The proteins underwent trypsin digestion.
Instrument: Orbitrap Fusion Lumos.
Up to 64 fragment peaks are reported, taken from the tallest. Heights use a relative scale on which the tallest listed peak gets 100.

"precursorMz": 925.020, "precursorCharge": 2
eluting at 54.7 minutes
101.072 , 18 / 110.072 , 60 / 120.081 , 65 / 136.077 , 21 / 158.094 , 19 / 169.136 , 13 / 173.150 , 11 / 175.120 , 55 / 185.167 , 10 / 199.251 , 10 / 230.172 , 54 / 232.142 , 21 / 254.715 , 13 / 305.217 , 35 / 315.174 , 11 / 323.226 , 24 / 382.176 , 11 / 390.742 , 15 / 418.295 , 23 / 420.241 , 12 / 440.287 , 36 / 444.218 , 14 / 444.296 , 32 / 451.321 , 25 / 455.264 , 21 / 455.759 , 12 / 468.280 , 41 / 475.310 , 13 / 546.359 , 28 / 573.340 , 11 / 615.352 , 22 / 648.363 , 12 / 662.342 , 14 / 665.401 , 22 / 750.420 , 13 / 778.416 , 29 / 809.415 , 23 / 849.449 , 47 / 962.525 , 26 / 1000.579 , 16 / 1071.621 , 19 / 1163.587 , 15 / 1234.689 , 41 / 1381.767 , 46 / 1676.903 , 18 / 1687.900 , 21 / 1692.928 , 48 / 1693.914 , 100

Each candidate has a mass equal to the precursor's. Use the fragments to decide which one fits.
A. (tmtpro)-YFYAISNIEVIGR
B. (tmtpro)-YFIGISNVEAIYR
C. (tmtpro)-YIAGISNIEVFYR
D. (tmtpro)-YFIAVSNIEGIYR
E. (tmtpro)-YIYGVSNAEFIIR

(tmtpro)-YFYAISNIEVIGR, listed as A.

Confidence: 0.99
Ion assignments: imm. F = 120.08; imm. Y = 136.08; y1-NH3 = 158.09; y1 = 175.12; y2 = 232.14; tag ion = 305.22; internal FYA = 382.18; a1 = 440.29; y4 = 444.30; b1 = 468.28; y5 = 573.34; b2 = 615.35; a3 = 750.42; b3 = 778.42; b4 = 849.45; b5 = 962.53; y9 = 1000.58; y10 = 1071.62; y11 = 1234.69; y12 = 1381.77